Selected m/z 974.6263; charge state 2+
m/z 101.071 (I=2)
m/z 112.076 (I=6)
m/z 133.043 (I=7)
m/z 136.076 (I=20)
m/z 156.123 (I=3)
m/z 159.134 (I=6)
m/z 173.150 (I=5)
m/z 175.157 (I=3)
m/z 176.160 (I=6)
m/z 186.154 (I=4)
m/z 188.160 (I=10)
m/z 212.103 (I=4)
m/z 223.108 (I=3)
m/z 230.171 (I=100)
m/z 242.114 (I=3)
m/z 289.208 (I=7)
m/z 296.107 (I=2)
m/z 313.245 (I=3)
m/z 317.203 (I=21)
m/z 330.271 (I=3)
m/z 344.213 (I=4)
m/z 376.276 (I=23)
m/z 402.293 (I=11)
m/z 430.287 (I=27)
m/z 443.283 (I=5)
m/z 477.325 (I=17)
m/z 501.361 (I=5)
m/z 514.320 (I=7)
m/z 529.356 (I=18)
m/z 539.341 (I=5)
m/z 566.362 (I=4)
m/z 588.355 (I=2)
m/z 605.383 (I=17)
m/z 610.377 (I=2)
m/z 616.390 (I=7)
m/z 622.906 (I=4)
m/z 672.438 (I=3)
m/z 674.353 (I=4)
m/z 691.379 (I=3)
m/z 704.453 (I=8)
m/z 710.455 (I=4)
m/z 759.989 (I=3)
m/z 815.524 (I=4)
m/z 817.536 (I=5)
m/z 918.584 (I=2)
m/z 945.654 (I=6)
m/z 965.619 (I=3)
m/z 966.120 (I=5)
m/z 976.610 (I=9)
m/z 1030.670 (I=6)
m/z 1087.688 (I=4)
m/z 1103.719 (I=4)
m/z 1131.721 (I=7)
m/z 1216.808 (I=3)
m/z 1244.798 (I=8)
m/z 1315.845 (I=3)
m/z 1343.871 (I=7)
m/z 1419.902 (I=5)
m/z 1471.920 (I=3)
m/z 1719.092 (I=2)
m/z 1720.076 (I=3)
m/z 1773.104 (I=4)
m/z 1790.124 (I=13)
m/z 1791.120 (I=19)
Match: [TMT6plex]-SLVSK[TMT6plex]GTLVQTK[TMT6plex], 0.99
Chemical formula: C79[13C]12H161N18[15N]3O24; Bonds covered: 10 of 11; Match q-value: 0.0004; Observed mass: 1947.238 Da; Stretches of unproven order: K5-G6
Fragment ions: 230.171 (cleaved tag), 430.287 (b2), 376.276 (y1), 317.203 (b1), 529.356 (b3), 605.383 (y3), 477.325 (y2), 402.293 (a2), 704.453 (y4), 1244.798 (b8), 1131.721 (b7), 289.208 (a1), 1343.871 (b9), 616.390 (b4), 1030.670 (b6), 501.361 (a3), 817.536 (y5), 1419.902 (y9), 966.120 (parent-17^2), 622.906 (b8^2), 710.455 (y9^2), 566.362 (b7^2), 1103.719 (a7), 1471.920 (b10), 1216.808 (a8), 672.438 (b9^2), 965.619 (parent-18^2), 1315.845 (y8-17), 759.989 (y10^2), 918.584 (y6), 588.355 (y3-17), 101.071 (immonium Q)

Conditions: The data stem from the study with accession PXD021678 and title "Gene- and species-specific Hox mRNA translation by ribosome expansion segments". Material from Mus musculus was analysed. Conditions of this sample: strain: C3H/10T1/2; material: cell lysate; extract: 4xS1m aptamer RNA pulldown, RNase A eluate. Proteins were proteolysed with trypsin. The instrument was LTQ Orbitrap Elite, and the fragmentation method was HCD.